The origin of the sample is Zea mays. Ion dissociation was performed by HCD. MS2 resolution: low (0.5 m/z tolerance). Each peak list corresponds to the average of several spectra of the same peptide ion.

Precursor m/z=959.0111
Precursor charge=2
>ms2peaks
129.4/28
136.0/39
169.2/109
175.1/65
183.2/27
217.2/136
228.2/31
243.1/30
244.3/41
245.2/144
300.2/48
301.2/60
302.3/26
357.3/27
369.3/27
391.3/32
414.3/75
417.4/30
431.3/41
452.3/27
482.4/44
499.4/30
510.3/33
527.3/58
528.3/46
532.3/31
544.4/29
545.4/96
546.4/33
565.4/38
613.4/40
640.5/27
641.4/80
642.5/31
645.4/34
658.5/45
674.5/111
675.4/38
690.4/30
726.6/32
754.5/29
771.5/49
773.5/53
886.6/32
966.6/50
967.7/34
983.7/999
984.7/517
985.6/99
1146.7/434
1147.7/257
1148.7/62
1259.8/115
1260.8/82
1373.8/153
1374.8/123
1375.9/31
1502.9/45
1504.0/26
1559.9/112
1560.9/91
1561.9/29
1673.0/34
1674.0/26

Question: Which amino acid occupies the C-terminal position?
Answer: Arginine (R)

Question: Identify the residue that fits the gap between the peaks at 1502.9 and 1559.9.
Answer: The gap comes to 57.0. The residue that fits is glycine (G), residue mass 57.0.

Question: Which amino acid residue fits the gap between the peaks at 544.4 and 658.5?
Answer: The two peaks differ by 114.1; this matches asparagine (N), residue mass 114.0.

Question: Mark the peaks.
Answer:
m/z 136.0: imm Y
m/z 175.1: y1+
m/z 217.2: a2+
m/z 228.2: b2-NH3+
m/z 245.2: b2+
m/z 417.4: y3+
m/z 544.4: b5+
m/z 545.4: y4+
m/z 546.4: y4+ iso1
m/z 640.5: b6-H2O+
m/z 641.4: b6-NH3+
m/z 642.5: b6-NH3+ iso1
m/z 658.5: b6+
m/z 674.5: y5+
m/z 675.4: y5+ iso1
m/z 754.5: b7-NH3+
m/z 771.5: b7+
m/z 773.5: y6+
m/z 886.6: y7+
m/z 966.6: y8-NH3+
m/z 967.7: y8-NH3+ iso1
m/z 983.7: y8+
m/z 984.7: y8+ iso1
m/z 1146.7: y9+
m/z 1147.7: y9+ iso1
m/z 1259.8: y10+
m/z 1260.8: y10+ iso1
m/z 1373.8: y11+
m/z 1374.8: y11+ iso1
m/z 1502.9: y12+
m/z 1504.0: y12+ iso1
m/z 1559.9: y13+
m/z 1560.9: y13+ iso1
m/z 1673.0: y14+
m/z 1674.0: y14+ iso1

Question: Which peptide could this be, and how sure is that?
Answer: LMLGENLYPLVEQLER
ID confidence: near certain, 99%

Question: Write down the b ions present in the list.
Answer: b2, b5, b6 and b7.

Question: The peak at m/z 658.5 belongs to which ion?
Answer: The peak at m/z 658.5 comes from b6+, that is, the first 6 residues (LMLGEN), charge 1+.